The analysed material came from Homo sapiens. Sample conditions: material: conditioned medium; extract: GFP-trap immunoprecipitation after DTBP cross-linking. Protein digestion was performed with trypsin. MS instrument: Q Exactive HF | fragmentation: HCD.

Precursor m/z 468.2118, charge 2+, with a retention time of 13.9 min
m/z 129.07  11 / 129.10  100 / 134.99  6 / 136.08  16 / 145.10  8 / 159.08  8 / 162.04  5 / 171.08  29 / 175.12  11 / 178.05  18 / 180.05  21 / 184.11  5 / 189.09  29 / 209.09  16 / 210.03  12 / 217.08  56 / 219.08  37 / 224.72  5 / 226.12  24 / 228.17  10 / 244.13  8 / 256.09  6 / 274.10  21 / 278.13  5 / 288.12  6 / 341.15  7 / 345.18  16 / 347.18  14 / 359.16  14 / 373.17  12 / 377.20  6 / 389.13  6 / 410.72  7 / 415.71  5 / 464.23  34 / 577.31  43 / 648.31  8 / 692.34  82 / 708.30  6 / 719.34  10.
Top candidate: TDASDVKPC
Probability: 0.95
Chemical formula: C37H62N10O16S
Theoretical neutral mass: 934.4066 Da
Mass error: +2.6 ppm
Share of listed intensity explained: 28%
Bond coverage: 4 of 8
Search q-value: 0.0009
From protein: Beta-2-glycoprotein 1 (APOH, P02749)
Species: Homo sapiens
Precursor neutral mass: 934.409 Da
Residues whose order the peaks leave open: T1-D2, S4-V6, P8-C9
Identified fragments:
m/z 129.07  11 ? / 129.10  100 ? / 134.99  6 ? / 136.08  16 ? / 145.10  8 ? / 159.08  8 ? / 162.04  5 ? / 171.08  29 ? / 175.12  11 ? / 178.05  18 ? / 180.05  21 ? / 184.11  5 ? / 189.09  29 a2 / 209.09  16 ? / 210.03  12 ? / 217.08  56 b2 / 219.08  37 y2 / 224.72  5 ? / 226.12  24 ? / 228.17  10 ? / 244.13  8 ? / 256.09  6 int DAS-H2O / 274.10  21 int DAS / 278.13  5 ? / 288.12  6 b3 / 341.15  7 ? / 345.18  16 ? / 347.18  14 y3 / 359.16  14 ? / 373.17  12 int ASDV / 377.20  6 ? / 389.13  6 int DASD / 410.72  7 ? / 415.71  5 ? / 464.23  34 ? / 577.31  43 ? / 648.31  8 y6 / 692.34  82 ? / 708.30  6 ? / 719.34  10 y7.